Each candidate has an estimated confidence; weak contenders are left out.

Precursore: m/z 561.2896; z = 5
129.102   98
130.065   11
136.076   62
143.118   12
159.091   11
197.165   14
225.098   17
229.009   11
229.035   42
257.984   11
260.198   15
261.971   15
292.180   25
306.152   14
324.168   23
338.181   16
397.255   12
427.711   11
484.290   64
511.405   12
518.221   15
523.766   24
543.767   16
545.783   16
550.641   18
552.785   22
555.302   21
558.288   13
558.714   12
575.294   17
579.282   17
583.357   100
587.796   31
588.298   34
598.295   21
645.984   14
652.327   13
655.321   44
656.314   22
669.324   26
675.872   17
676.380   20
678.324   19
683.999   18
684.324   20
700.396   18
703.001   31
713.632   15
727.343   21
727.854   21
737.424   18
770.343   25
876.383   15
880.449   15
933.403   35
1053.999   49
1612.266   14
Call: KIFRDGEEAGAYDGPRTADGIVSHLK (highly likely, 90%)
Mods: none
Explained intensity: 53%
Protein's organism: Homo sapiens
Neutral mass: 2801.412 Da
Order not fixed by the main ion series: K1-A9, G10-A11, G14-R16, T17-D19, L25-K26
What each peak is:
y2	260.198
y3	397.255
y4	484.290
y5	583.357
y5 2+	292.180
y13 2+	675.872
b9 2+	523.766
b11 2+	587.796
b12 2+	669.324
b16 3+	588.298
b19 3+	683.999
b20 2+	1053.999
b20 3+	703.001
y1-H2O	129.102
b10-NH3 2+	543.767
b11-NH3 2+	579.282
VSH internal	324.168
SHL internal	338.181
PRTADG internal	598.295
immonium Y	136.076
y13 2+ iso1	676.380

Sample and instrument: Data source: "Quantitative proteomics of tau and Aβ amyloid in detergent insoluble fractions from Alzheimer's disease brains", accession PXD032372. The analysed material came from Homo sapiens. Recorded for this sample: material: frontal cortex; clinical group: Alzheimer's disease. Digestion of the proteins employed Lys-N. Fragmentation by HCD; spectra measured on Orbitrap Eclipse.